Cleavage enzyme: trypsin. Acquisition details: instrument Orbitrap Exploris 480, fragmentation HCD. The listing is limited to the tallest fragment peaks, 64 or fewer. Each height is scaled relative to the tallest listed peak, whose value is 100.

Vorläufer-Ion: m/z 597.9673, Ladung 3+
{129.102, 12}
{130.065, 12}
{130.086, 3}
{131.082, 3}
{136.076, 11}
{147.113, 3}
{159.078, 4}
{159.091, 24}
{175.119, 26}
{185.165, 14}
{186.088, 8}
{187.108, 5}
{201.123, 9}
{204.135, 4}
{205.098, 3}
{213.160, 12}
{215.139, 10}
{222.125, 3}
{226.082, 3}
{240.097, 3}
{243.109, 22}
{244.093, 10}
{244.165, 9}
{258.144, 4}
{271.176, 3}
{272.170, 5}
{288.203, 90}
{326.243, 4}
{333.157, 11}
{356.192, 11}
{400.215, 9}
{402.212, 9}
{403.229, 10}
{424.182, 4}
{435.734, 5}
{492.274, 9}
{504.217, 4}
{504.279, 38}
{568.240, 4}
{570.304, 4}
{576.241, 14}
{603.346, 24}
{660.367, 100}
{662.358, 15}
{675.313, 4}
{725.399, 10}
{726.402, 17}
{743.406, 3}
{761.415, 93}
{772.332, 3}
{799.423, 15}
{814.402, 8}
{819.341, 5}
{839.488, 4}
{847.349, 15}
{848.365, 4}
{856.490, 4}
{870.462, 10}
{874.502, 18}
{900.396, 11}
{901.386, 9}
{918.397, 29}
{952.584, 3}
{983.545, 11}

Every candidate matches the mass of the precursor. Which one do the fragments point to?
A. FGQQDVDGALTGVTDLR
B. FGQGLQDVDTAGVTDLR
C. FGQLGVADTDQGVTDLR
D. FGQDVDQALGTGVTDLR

A (FGQQDVDGALTGVTDLR). Matched ions (b and y): 14 for A, 8 for B, 8 for C and 9 for D.

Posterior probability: 99%
Ion assignments:
y6: 660.367
y7: 761.415
y2: 288.203
y4: 504.279
b9: 918.397
y1: 175.119
y5: 603.346
y8: 874.502
b8: 847.349
b5: 576.241
b3: 333.157
y3: 403.229
internal QD: 244.093
internal LT: 215.139
internal VT: 201.123
internal GQ: 186.088
y16-NH3^2: 814.402
internal TGV: 258.144
b6: 675.313
y8-H2O: 856.490
y7-H2O: 743.406
y2-NH3: 271.176
b2: 205.098
b7-H2O: 772.332